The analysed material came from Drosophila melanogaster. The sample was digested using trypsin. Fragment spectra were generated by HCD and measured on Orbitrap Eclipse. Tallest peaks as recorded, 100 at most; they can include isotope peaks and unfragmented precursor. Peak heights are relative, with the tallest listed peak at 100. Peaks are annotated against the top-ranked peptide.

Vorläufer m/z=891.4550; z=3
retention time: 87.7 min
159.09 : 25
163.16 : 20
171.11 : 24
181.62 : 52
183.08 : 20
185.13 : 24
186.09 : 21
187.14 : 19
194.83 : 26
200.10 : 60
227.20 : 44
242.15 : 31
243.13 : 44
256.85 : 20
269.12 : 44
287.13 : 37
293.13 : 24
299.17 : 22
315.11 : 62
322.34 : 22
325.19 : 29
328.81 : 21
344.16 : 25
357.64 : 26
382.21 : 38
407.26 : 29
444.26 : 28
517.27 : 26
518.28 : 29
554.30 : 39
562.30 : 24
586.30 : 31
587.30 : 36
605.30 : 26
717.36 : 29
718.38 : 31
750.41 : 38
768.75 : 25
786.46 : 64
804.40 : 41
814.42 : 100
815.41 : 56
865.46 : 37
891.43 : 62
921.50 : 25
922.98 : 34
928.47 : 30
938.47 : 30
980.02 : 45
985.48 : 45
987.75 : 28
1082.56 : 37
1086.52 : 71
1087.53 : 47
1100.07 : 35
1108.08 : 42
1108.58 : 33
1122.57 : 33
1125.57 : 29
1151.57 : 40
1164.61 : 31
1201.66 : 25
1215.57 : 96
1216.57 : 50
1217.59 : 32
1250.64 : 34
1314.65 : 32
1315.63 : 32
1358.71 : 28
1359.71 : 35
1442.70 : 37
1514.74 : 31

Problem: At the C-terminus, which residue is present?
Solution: The residue is lysine (K).

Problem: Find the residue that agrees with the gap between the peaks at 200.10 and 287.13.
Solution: Delta = 87.03; match: serine (S) (residue mass 87.03).

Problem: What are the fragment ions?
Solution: 407.26: y3 +LFK, 554.30: y4 +M[Oxidation], 717.36: y5 +Y, 814.42: y6 +P, 928.47: y7 +N, 985.48: y8 +G, 1086.52: y9 +T, 1215.57: y10 +E, 1314.65: y11 +V, 1442.70: y12 +Q, 200.10: b2 +AQ, 287.13: b3 +S, 586.30: b5 +LW, 804.40: b7 +FA, 1358.71: b12, 750.41: y6-CH4SO, 1151.57: y10-CH4SO, 1250.64: y11-CH4SO, 183.08: b2-NH3, 269.12: b3-H2O, 382.21: b4-H2O, 299.17: internal AQV, 518.28: internal LWFA, 159.09: immonium W, 815.41: y6 isotope, 1087.53: y9 isotope, 1216.57: y10 isotope, 1359.71: b12 isotope

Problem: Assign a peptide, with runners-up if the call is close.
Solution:
* AQSLWFAIIEAQVETGNPYM[Oxidation]LFK (99%)

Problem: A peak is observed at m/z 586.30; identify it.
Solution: The peak at m/z 586.30 is the ion b5, which here means the first 5 residues (AQSLW), charge 1+.

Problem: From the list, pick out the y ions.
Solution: y3, y4, y5, y6, y7, y8, y9, y10, y11 and y12.